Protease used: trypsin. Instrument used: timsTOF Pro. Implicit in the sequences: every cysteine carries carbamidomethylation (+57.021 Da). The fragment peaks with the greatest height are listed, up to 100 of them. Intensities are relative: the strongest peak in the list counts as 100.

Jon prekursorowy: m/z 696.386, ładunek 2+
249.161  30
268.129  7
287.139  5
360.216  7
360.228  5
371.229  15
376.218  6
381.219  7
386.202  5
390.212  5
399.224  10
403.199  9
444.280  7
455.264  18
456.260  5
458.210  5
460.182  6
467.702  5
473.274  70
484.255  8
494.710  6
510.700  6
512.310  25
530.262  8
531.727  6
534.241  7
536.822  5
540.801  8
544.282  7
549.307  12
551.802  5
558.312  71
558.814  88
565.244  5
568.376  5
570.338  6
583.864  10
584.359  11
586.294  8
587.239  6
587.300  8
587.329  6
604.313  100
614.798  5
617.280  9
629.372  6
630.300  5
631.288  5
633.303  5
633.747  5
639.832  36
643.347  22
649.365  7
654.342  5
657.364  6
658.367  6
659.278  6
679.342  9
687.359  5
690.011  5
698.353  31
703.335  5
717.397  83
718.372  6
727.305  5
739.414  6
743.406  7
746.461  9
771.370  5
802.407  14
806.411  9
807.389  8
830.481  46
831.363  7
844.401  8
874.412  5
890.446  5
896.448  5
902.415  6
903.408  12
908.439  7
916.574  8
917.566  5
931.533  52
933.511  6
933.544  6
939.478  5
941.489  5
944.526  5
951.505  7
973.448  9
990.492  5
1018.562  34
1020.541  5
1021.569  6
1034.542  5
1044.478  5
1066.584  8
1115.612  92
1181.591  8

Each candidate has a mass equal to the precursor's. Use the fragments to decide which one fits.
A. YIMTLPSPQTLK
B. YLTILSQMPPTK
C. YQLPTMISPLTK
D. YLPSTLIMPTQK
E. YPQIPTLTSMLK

Candidate D. Matches (b and y ions) = 3 for A, 2 for B, 0 for C, 9 for D and 0 for E.

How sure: confident
What each peak is: 249.161: a2; 376.218: y3; 399.224: int(LPST); 455.264: y4-H2O; 458.210: int(MPTQ); 473.274: y4; 512.310: int(PSTLI); 544.282: b5-H2O; 549.307: y10-H2O 2+; 558.312: y10 2+; 558.814: y10 2+ M+1; 586.294: y5-H2O; 604.313: y5; 643.347: int(PSTLIM); 657.364: b6-H2O; 717.397: y6; 830.481: y7; 931.533: y8; 1018.562: y9; 1115.612: y10